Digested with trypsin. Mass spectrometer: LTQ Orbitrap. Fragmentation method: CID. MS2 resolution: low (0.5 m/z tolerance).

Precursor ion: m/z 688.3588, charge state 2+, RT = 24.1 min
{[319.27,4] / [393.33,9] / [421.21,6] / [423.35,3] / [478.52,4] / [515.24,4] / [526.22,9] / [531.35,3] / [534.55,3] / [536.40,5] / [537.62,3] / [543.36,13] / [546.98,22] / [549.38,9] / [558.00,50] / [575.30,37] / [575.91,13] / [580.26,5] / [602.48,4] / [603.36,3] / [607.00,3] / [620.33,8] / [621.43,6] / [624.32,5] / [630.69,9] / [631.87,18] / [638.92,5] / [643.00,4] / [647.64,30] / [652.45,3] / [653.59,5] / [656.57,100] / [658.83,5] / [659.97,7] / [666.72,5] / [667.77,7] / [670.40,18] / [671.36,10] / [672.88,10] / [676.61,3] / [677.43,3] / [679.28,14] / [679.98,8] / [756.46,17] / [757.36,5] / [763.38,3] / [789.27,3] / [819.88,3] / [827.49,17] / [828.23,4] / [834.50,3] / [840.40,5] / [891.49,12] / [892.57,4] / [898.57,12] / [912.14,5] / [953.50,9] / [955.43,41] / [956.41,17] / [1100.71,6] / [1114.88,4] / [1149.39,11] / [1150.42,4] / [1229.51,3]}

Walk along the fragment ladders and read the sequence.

For precursor m/z 688.3588 and charge 2+: neutral mass 1374.703 Da.

Reading from the C-terminal end, the y series starts at water plus a proton (19.018):
y(n) 423.35: +404.33 = a gap (residues unknown)
y(n) 536.40: +113.05 = L/I
y(n) 756.46: +220.06 = a gap that could be G + Y
y(n) 827.49: +71.03 = A
y(n) 898.57: +71.08 = A
y(n) 955.43: +56.86 = G
y(n) 1149.39: +193.96 = a gap that could be G + H, or P + P
Final y -> MH+: 226.32 = a gap that could be E + P, or L/I + L/I

b ions read from the N-terminal end; the starting point is a proton (1.007):
b(n) 421.21: +420.20 = a gap (residues unknown)
b(n) 549.38: +128.17 = a gap that could be K/Q, or A + G
b(n) 620.33: +70.95 = A
b(n) 677.43: +57.10 = G
b(n) 840.40: +162.97 = Y
b(n) 953.50: +113.10 = L/I
b(n) 1100.71: +147.21 = perhaps F, or M(+15.99)
b(n) 1229.51: +128.80 = E
(MH+ - H2O) less the final b ion: 128.19 = K/Q

Combined: [gap 226.32][gap 193.96]GAAGYL[gap 147.21]E(K/Q). These steps give only the mass of each gap. Any L could be I.

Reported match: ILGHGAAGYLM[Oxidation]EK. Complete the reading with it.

226.32: IL, 226.168 by calculation
193.96: GH, 194.080 by calculation
147.21: M[Oxidation], 147.035 by calculation
Its calculated mass is 1374.697 Da, and the precursor gives 1374.703.

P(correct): 0.99
Peaks accounted for: 423.35 y(3) | 536.40 y(4) | 756.46 y(6) | 827.49 y(7) | 898.57 y(8) | 955.43 y(9) | 546.98 y(10)²⁺ | 1149.39 y(11) | 575.30 y(11)²⁺ | 631.87 y(12)²⁺ | 421.21 b(4) | 549.38 b(6) | 620.33 b(7) | 677.43 b(8) | 840.40 b(9) | 953.50 b(10) | 1100.71 b(11) | 1229.51 b(12) | 531.35 b(6)-H2O | 602.48 b(7)-H2O | 393.33 a(4) | 679.28 precursor-H2O²⁺ | 757.36 y(6) isotope | 956.41 y(9) isotope | 1150.42 y(11) isotope